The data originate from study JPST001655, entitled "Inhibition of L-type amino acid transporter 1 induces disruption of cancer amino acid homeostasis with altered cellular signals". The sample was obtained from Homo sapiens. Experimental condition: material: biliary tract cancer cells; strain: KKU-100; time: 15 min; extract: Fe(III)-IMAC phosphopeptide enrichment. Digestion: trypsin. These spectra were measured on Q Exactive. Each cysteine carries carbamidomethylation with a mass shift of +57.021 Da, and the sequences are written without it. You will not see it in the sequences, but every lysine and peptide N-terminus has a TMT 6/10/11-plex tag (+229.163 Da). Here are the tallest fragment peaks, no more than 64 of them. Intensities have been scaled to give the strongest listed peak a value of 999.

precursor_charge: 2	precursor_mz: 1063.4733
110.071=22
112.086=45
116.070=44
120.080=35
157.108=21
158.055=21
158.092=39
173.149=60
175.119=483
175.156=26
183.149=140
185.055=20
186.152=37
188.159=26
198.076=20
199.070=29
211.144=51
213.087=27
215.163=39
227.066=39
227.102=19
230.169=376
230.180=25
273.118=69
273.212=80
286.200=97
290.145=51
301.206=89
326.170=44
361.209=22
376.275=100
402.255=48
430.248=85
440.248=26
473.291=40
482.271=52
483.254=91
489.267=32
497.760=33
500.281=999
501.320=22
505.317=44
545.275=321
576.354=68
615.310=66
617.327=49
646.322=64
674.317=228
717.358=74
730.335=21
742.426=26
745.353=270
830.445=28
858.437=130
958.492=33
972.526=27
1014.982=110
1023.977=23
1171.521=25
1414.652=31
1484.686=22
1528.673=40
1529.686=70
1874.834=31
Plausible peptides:
#1 AEDEALLS[Phospho]EEDDPIDR, high, 99%
Modified residues: phosphorylation on S8 | Chemical formula: C82[13C]4H138N20[15N]O39P | Theoretical neutral mass: 2124.9303 Da | Precursor error: +0.8 ppm | Bonds covered: 11 of 15 | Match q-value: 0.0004 | Taxon: Homo sapiens | Precursor neutral mass: 2124.932 Da | Residues the ladder does not order: L7-E10, P13-I14
Peak annotations:
y1	175.119
y2	290.145
y4	500.281
y5	615.310
y6	730.335
b1	301.206
b2	430.248
b3	545.275
b4	674.317
b5	745.353
b6	858.437
y1-H2O	157.108
y1-NH3	158.092
y2-NH3	273.118
y4-H2O	482.271
y4-NH3	483.254
b12-H3PO4	1528.673
a1	273.212
a2	402.255
a4	646.322
a5	717.358
a6	830.445
internal-PI-CO	183.149
internal-PI	211.144
internal-DP	213.087
internal-DPI	326.170
immonium R-NH3	112.086
cleaved tag	230.169
b12-H3PO4 iso1	1529.686